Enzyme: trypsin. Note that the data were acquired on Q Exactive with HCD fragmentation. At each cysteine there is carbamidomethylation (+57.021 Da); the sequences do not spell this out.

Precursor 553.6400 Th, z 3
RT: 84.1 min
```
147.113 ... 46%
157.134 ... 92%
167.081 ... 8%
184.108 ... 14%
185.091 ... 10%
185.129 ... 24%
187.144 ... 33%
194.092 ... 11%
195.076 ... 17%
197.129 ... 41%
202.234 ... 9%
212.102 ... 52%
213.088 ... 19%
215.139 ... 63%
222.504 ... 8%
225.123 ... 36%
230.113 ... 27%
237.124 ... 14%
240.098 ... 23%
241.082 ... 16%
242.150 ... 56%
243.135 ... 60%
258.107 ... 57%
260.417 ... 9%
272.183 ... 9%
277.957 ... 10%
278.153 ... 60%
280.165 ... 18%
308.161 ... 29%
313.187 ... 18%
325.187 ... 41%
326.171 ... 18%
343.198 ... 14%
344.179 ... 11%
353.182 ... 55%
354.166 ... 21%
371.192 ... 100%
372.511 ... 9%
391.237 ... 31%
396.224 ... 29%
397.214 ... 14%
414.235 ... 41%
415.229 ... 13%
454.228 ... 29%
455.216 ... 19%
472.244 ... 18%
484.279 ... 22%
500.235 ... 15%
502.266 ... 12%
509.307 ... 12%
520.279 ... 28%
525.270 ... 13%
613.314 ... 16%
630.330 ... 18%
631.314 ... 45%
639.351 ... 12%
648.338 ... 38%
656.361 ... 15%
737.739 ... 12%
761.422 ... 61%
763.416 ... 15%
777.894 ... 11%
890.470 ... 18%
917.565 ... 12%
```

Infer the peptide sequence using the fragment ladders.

A neutral mass of 1657.898 Da follows from the precursor at m/z 553.6400 with charge 3+.

We read the y series from the C-terminus, starting from water plus a proton (19.018):
y1 147.113: +128.095 = K
y2 278.153: +131.040 = M
y3 391.237: +113.084 = L/I
y4 520.279: +129.042 = E
y5 648.338: +128.059 = Q
y6 761.422: +113.084 = L/I
y7 890.470: +129.048 = E
MH+ exceeds the last y ion by 768.44, corresponding to an open gap

b series, N-terminal end first, starting from the mass of a proton (1.007):
b2 185.129: +184.122 = a gap consistent with A + L/I
b3 313.187: +128.058 = Q
b4 414.235: +101.048 = T
b6 656.361: +242.126 = a gap consistent with E + L/I, or K + N

Joining the ladders at b 656.361 and y 890.470: 113.08 = L/I

Together the steps give [gap 184.122]QT[gap 242.126]LELQELMK, with each open stretch written as its mass. I and L are not distinguished.

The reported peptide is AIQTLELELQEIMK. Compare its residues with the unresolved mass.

- AI: calculated 184.121, observed 184.122
- LE: calculated 242.127, observed 242.126
Peptide mass: 1657.896 Da (calculated).

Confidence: confident
Peak assignments: y1 147.113 | y2 278.153 | y3 391.237 | y4 520.279 | y5 648.338 | y6 761.422 | y7 890.470 | b2 185.129 | b3 313.187 | b4 414.235 | b6 656.361 | y4-H2O 502.266 | y5-H2O 630.330 | y5-NH3 631.314 | b4-H2O 396.224 | b5-H2O 509.307 | a2 157.134 | int IQT-H2O 325.187 | int TLE-H2O 326.171 | int IQT 343.198 | int TLE 344.179 | int ELQ-H2O 353.182 | int ELQ 371.192 | int LELQ 484.279 | int ELQE 500.235